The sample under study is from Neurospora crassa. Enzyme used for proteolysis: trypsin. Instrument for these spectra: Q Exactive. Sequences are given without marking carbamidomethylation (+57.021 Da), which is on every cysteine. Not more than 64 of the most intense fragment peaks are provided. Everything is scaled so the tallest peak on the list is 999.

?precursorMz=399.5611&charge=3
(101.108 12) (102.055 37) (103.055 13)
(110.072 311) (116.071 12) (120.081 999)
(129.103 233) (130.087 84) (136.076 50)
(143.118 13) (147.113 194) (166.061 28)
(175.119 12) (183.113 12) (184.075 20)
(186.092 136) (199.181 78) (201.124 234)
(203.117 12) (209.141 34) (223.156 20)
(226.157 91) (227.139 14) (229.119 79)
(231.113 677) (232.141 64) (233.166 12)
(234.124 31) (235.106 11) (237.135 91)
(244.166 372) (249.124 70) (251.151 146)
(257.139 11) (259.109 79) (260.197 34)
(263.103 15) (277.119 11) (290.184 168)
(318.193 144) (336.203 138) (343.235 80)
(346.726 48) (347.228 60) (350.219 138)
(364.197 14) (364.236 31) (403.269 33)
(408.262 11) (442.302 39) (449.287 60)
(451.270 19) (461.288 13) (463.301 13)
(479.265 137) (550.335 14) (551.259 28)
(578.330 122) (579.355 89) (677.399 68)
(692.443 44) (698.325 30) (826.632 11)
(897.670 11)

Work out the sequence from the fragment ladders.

The precursor at m/z 399.5611 with charge 3+ has a neutral mass of 1195.661 Da.

We read the y series from the C-terminus, starting from water plus a proton (19.018):
y1 147.113: +128.095 = K
y2 244.166: +97.053 = P
y3 343.235: +99.069 = V
y4 442.302: +99.067 = V
y5 579.355: +137.053 = H
y6 692.443: +113.088 = L/I
Step from the final y ion to the whole peptide (MH+): 504.23 = an unresolved gap

Putting the steps together: [504.23 Da]LHVVPK. This is not a full sequence. Leu and Ile weigh the same, so both are written L.

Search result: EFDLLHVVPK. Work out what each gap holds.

Gap 504.23 -> EFDL (504.222)
Whole peptide: calculated 1195.660 Da, measured 1195.661.

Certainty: 0.99
Interpreted peaks: 101.108 (Imm-K); 102.055 (a1); 110.072 (Imm-H); 120.081 (Imm-F); 129.103 (y1-H2O); 130.087 (y1-NH3); 147.113 (y1); 201.124 (internal DL-CO); 209.141 (internal HV-CO); 223.156 (internal LH-CO); 226.157 (y2-H2O); 227.139 (y2-NH3); 229.119 (internal DL); 235.106 (internal FD-CO); 237.135 (internal HV); 244.166 (y2); 249.124 (a2); 251.151 (internal LH); 259.109 (b2-H2O); 263.103 (internal FD); 277.119 (b2); 290.184 (y5++); 336.203 (internal HVV); 343.235 (y3); 346.726 (y6++); 350.219 (internal LHV); 364.236 (internal LLH); 403.269 (y7++); 442.302 (y4); 449.287 (internal LHVV); 463.301 (internal LLHV); 479.265 (internal DLLH); 579.355 (y5); 692.443 (y6)